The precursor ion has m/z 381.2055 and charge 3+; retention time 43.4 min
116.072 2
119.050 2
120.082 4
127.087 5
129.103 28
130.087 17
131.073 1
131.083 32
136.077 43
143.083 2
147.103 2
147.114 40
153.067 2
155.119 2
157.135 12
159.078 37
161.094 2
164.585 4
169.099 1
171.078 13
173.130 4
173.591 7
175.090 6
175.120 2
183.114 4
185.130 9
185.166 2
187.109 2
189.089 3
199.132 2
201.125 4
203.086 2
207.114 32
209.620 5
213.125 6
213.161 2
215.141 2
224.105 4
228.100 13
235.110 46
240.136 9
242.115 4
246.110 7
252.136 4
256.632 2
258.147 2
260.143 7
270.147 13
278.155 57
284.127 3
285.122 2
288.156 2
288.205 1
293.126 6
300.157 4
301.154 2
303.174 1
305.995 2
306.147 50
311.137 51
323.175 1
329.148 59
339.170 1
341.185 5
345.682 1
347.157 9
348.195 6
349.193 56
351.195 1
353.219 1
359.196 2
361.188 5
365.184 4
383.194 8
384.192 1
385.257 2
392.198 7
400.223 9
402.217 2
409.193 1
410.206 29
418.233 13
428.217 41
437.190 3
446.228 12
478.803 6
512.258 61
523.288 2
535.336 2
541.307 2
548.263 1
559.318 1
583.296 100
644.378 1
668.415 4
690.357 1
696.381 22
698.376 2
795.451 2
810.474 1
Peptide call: SASTVIAYAMK (confidence 0.99)
Mods: none; Monoisotopic mass: 1140.5849 Da; Mass error: +8.5 ppm; Precursor neutral mass: 1140.595 Da; Order taken from the database: S1-A2
Annotation: 129.103 is y1-H2O, 130.087 is y1-NH3, 131.083 is a2, 136.077 is Imm-Y, 147.114 is y1, 157.135 is internal IA-CO, 159.078 is b2, 161.094 is internal ST-CO, 171.078 is internal ST-H2O, 173.130 is internal TV-CO, 175.090 is internal AM-CO, 183.114 is internal TV-H2O, 185.130 is internal IA, 185.166 is internal VI-CO, 189.089 is internal ST, 201.125 is internal TV, 203.086 is internal AM, 207.114 is internal AY-CO, 213.161 is internal VI, 228.100 is b3-H2O, 235.110 is internal AY, 246.110 is b3, 256.632 is y4++, 260.143 is y2-H2O, 270.147 is internal STV-H2O, 278.155 is y2, 288.156 is internal STV, 306.147 is internal AYA, 329.148 is b4-H2O, 347.157 is b4, 348.195 is internal IAY, 349.193 is y3, 359.196 is internal ASTV, 418.233 is a5, 428.217 is b5-H2O, 437.190 is internal AYAM, 446.228 is b5, 512.258 is y4, 541.307 is b6-H2O, 559.318 is b6, 583.296 is y5, 696.381 is y6, 795.451 is y7

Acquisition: The sample comes from Homo sapiens. The peptides come from proteins digested with trypsin. Method used for fragmentation: HCD.